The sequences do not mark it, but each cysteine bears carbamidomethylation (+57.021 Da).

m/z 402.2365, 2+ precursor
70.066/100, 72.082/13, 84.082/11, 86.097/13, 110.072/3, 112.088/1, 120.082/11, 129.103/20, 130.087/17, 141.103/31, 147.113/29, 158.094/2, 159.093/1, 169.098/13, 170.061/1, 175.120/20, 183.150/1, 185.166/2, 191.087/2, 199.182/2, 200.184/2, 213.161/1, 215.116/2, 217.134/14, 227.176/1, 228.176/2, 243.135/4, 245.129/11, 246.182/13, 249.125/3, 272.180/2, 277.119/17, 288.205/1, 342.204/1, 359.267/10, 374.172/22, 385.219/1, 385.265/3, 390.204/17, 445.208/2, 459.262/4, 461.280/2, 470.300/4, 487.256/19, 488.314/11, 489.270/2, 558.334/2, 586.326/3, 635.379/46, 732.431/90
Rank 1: APFELVK
Assignment confidence: secure
Modifications: none; Formula: C39H62N8O10; Calculated mass: 802.4589 Da; Precursor mass error: -0.6 ppm; Cleavages seen: 6 of 6; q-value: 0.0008; From protein: Pyridoxal 5'-phosphate synthase subunit PdxS (pdxS, A0ABY3ZAM8); Precursor neutral mass: 802.458 Da; Order taken from the database: none
Peak labels:
70.066/100 <imm P>, 72.082/13 <imm V>, 84.082/11 <imm K-NH3>, 86.097/13 <imm L/I>, 110.072/3 <?>, 112.088/1 <?>, 120.082/11 <imm F>, 129.103/20 <y1-H2O>, 130.087/17 <y1-NH3>, 141.103/31 <a2>, 147.113/29 <y1>, 158.094/2 <?>, 159.093/1 <?>, 169.098/13 <b2>, 170.061/1 <?>, 175.120/20 <?>, 183.150/1 <?>, 185.166/2 <int LV-CO>, 191.087/2 <?>, 199.182/2 <?>, 200.184/2 <?>, 213.161/1 <int LV>, 215.116/2 <?>, 217.134/14 <int PF-CO>, 227.176/1 <?>, 228.176/2 <?>, 243.135/4 <int EL>, 245.129/11 <int PF>, 246.182/13 <y2>, 249.125/3 <int FE-CO>, 272.180/2 <?>, 277.119/17 <int FE>, 288.205/1 <?>, 342.204/1 <int ELV>, 359.267/10 <y3>, 374.172/22 <int PFE>, 385.219/1 <?>, 385.265/3 <?>, 390.204/17 <int FEL>, 445.208/2 <b4>, 459.262/4 <?>, 461.280/2 <?>, 470.300/4 <y4-H2O>, 487.256/19 <int PFEL>, 488.314/11 <y4>, 489.270/2 <int FELV>, 558.334/2 <?>, 586.326/3 <int PFELV>, 635.379/46 <y5>, 732.431/90 <y6>

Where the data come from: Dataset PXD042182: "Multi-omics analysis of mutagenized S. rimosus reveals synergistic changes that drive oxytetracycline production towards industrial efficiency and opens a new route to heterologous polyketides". Taxon: Streptomyces rimosus subsp. rimosus. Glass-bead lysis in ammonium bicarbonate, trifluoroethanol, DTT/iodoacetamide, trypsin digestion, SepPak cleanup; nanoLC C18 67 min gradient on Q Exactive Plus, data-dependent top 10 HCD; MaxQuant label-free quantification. Experimental condition: material: cells. The proteins had been digested by trypsin. Charge deconvolution was applied to those fragments whose charge was readable.